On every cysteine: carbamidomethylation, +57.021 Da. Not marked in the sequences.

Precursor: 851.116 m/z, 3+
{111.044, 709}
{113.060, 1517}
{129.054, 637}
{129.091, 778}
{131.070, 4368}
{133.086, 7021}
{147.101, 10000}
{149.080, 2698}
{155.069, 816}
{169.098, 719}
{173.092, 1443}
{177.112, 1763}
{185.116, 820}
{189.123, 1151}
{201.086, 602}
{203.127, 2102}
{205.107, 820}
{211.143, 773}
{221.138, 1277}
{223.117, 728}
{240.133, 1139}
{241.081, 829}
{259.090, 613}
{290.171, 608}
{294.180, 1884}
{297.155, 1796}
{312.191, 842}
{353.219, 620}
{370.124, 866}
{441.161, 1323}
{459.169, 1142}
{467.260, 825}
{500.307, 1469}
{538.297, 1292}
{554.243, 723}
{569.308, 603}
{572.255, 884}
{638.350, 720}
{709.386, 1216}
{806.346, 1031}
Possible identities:
- EEEAIYAPAQVAAPAALVADAPLTAV | very likely, 90%
Modified residues: none; Monoisotopic mass: 2550.3217 Da; Matched intensity: 17%; Bond coverage: 7 of 25; Protein's organism: Arabidopsis thaliana; Order not shown by the fragments: E3-A4, Y6-A7, P8-A21, P22-L23, A25-V26
Fragment ions: 500.307: y5, 441.161: b4-H2O, 189.123: y2, 459.169: b4, 806.346: b7, 572.255: b5, 370.124: b3-H2O, 241.081: b2-H2O, 554.243: b5-H2O, 259.090: b2, 290.171: y3

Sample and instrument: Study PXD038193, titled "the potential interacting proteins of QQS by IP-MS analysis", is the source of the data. This one is from Arabidopsis thaliana. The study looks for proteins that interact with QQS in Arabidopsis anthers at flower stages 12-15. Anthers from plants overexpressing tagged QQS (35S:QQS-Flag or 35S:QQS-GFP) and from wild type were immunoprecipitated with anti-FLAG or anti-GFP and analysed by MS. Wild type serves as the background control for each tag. Recorded for this sample: material: anthers; time: flower stage 12-15; genotype: QQS overexpression (35S:QQS-GFP); extract: anti-GFP immunoprecipitation. Digest: trypsin. MS instrument: LTQ | fragmentation: HCD.